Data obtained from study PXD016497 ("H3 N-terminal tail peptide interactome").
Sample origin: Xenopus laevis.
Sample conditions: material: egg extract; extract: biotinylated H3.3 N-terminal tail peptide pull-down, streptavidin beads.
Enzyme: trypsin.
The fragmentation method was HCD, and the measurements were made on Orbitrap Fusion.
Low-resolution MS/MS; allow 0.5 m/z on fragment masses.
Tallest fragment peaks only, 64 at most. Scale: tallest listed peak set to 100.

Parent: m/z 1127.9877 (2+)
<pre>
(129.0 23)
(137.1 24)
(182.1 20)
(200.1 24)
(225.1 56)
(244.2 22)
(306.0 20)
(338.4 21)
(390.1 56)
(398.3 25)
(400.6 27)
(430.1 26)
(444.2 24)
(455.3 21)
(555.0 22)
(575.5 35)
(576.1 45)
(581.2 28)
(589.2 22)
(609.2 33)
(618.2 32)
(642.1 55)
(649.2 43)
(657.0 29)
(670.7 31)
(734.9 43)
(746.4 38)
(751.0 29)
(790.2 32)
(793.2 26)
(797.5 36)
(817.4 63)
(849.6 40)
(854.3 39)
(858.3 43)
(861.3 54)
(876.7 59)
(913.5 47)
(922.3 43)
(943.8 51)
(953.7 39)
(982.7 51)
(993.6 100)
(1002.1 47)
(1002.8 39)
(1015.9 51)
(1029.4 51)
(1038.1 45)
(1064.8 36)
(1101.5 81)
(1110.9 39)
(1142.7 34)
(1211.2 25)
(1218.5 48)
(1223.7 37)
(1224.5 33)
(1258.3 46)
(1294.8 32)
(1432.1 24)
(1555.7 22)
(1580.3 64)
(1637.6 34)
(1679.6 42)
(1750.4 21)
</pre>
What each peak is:
y1: 182.1
y3: 390.1
b3: 430.1
y5: 576.1
b13^2: 609.2
y6-H2O: 657.0
b8: 817.4
y19^2: 913.5
b20^2: 1002.1
y9: 1038.1
y11: 1223.7
y12: 1294.8
b17: 1679.6
b18: 1750.4
Candidate: YEHSGDGAGSAGQSLYVAN(deam)HAY
Match confidence: probable, 85%
Also possible: YEHSGDGAGSAGQ(deam)SLYVANHAY [outside chance, 5%]
The doubt is over which residue is modified.
Modified residues: deamidation on N19; Chemical formula: C97H135N27O36; Calculated monoisotopic mass: 2253.9563 Da; Backbone bonds with an ion: 10 of 21; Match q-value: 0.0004; Observed mass: 2253.961 Da